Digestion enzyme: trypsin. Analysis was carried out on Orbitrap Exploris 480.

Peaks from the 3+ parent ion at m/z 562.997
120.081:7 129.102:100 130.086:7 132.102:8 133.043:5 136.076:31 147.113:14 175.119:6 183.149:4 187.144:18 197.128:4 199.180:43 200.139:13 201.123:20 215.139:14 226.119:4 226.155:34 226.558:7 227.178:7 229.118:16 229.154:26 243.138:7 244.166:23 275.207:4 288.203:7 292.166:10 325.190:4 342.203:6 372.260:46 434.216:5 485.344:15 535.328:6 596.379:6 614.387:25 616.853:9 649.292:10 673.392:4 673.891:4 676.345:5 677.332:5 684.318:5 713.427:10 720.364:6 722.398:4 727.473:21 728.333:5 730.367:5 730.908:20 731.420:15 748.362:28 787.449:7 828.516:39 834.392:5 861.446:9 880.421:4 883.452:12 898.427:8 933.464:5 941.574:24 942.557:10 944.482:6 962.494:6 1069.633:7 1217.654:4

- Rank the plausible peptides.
  1. IIDIYKLNEVNKPK - 99%

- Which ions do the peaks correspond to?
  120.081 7 none
129.102 100 y1-H2O
130.086 7 y1-NH3
132.102 8 none
133.043 5 none
136.076 31 Y immonium
147.113 14 y1
175.119 6 none
183.149 4 none
187.144 18 none
197.128 4 none
199.180 43 a2
200.139 13 none
201.123 20 none
215.139 14 none
226.119 4 none
226.155 34 y2-H2O
226.558 7 none
227.178 7 b2
229.118 16 none
229.154 26 none
243.138 7 none
244.166 23 y2
275.207 4 none
288.203 7 none
292.166 10 none
325.190 4 none
342.203 6 b3
372.260 46 y3
434.216 5 none
485.344 15 none
535.328 6 none
596.379 6 none
614.387 25 none
616.853 9 y10^2
649.292 10 none
673.392 4 y11^2
673.891 4 y11^2 M+1
676.345 5 none
677.332 5 none
684.318 5 none
713.427 10 none
720.364 6 none
722.398 4 y12-NH3^2
727.473 21 none
728.333 5 none
730.367 5 none
730.908 20 y12^2
731.420 15 none
748.362 28 none
787.449 7 y13^2
828.516 39 none
834.392 5 none
861.446 9 none
880.421 4 none
883.452 12 none
898.427 8 none
933.464 5 none
941.574 24 none
942.557 10 none
944.482 6 none
962.494 6 none
1069.633 7 y9
1217.654 4 none